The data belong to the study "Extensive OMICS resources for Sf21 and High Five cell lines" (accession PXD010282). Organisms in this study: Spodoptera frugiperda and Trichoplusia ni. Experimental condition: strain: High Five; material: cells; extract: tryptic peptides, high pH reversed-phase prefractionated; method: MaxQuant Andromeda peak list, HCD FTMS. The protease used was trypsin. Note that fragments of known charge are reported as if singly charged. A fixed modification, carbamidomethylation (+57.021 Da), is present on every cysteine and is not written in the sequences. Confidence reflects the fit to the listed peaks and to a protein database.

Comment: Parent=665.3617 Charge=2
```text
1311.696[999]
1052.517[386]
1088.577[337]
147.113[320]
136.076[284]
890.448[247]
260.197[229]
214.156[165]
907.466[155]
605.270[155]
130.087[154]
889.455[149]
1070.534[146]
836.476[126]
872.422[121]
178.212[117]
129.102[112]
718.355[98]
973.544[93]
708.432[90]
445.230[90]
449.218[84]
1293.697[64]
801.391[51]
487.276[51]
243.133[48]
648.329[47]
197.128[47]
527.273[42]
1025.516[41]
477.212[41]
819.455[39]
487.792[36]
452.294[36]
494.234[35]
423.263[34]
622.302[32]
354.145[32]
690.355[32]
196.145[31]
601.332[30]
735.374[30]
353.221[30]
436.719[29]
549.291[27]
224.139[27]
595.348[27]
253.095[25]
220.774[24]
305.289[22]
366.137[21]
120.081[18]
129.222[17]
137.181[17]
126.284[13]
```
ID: QIDHQLTAYLK
Posterior probability: 99%
Molecular formula: C60H96N16O18
Backbone bonds with an ion: 9 of 10
Precursor neutral mass: 1328.709 Da
Peaks accounted for: 147.11 (y1) | 260.20 (y2) | 423.26 (y3) | 595.35 (y5) | 708.43 (y6) | 836.48 (y7) | 973.54 (y8) | 487.28 (y8^2) | 1088.58 (y9) | 601.33 (y10^2) | 494.23 (b4) | 622.30 (b5) | 735.37 (b6) | 907.47 (b8) | 1070.53 (b9) | 129.10 (y1-H2O) | 130.09 (y1-NH3) | 819.46 (y7-NH3) | 224.14 (b2-H2O) | 477.21 (b4-NH3) | 605.27 (b5-NH3) | 718.36 (b6-NH3) | 889.46 (b8-H2O) | 890.45 (b8-NH3) | 445.23 (b8-H2O^2) | 1052.52 (b9-H2O) | 214.16 (a2) | 253.10 (internal DH) | 136.08 (imm(Y))